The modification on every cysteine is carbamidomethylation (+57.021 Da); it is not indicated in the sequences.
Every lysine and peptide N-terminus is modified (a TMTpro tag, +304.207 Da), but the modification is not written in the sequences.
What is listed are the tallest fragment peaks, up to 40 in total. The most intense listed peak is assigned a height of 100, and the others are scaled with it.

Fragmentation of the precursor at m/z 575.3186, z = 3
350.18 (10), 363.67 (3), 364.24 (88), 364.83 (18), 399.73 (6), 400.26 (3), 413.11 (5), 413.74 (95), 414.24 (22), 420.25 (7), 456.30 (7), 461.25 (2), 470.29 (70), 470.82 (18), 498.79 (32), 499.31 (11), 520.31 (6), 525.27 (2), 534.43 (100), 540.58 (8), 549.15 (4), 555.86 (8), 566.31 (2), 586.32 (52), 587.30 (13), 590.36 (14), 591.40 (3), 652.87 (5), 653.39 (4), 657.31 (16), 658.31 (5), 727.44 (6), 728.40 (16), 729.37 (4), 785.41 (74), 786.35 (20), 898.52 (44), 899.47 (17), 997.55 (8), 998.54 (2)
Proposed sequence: DGLHVLGAAPAGADR [near certain, 99%]
PTMs: only the fixed ones; Formula: C68[13C]7H123N21[15N]2O23; Calculated mass: 1722.9338 Da; Bonds covered: 8 of 14; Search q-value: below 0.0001; Source protein: CobN component of cobalt chelatase involved in B12 biosynthesis (KY5_6081c, A0A291QHA5); Protein positions: 735-749; Taxon: Streptomyces formicae; Residues the ladder does not order: G2-L3, P10-R15
Explained peaks:
m/z 364.24: b(4)^2+
m/z 364.83: y(8)^2+
m/z 400.26: y(4)-H2O
m/z 413.74: b(5)^2+
m/z 420.25: b(1)
m/z 470.29: b(6)^2+
m/z 498.79: b(7)^2+
m/z 525.27: b(8)-H2O^2+
m/z 534.43: b(8)^2+
m/z 586.32: y(6)
m/z 587.30: y(6) isotope
m/z 590.36: b(3)
m/z 591.40: b(3) isotope
m/z 652.87: y(14)^2+
m/z 657.31: y(7)
m/z 658.31: y(7) isotope
m/z 727.44: b(4)
m/z 728.40: y(8)
m/z 729.37: y(8) isotope
m/z 785.41: y(9)
m/z 786.35: y(9) isotope
m/z 898.52: y(10)
m/z 899.47: y(10) isotope
m/z 997.55: y(11)
m/z 998.54: y(11) isotope

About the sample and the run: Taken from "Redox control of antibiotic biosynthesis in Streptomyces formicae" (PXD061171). In terms of species, the sample is from Streptomyces formicae. Experimental condition: material: whole-cell biomass; medium: SFM agar; time: 5 days growth. For digestion, trypsin was used. For these measurements the instrument was Orbitrap Eclipse and fragmentation was done by CID. Fragments were measured at unit resolution, so match them within 0.5 m/z.